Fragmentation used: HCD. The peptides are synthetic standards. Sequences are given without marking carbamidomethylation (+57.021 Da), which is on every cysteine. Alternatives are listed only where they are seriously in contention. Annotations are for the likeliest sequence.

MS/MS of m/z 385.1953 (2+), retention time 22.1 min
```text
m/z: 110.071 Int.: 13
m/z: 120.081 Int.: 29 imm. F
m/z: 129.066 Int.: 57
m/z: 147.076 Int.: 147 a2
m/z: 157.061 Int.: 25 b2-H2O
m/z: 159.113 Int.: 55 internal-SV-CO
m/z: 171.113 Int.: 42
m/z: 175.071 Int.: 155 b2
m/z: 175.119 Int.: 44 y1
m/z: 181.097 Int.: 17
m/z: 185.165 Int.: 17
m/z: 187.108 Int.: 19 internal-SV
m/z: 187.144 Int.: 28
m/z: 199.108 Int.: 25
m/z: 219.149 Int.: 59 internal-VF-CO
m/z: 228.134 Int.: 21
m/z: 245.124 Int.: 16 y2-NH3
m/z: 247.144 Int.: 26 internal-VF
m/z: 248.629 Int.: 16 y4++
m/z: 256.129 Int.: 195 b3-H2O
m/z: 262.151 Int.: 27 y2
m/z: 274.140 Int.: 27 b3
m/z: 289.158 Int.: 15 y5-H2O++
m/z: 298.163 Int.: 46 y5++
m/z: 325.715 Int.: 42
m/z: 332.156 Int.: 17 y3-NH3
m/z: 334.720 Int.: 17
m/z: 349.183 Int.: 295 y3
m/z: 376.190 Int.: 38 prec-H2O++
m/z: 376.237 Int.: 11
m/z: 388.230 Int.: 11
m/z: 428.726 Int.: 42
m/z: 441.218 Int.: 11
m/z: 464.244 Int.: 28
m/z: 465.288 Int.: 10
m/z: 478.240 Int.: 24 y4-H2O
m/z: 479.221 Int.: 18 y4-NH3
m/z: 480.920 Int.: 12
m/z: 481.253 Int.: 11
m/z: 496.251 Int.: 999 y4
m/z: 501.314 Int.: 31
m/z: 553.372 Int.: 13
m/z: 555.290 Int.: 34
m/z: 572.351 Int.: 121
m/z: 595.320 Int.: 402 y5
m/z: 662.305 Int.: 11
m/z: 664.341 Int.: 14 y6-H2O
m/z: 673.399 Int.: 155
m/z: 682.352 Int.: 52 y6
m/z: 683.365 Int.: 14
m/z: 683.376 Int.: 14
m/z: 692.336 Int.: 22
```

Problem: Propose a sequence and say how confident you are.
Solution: SSVFSSR
How sure: high

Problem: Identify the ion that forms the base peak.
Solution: It is y4 at m/z 496.251: the last 4 residues (FSSR), charge 1+.

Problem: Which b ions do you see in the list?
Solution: b2 and b3.

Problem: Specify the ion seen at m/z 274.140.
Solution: The ion at m/z 274.140 is b3, corresponding to the first 3 residues (SSV), charge 1+.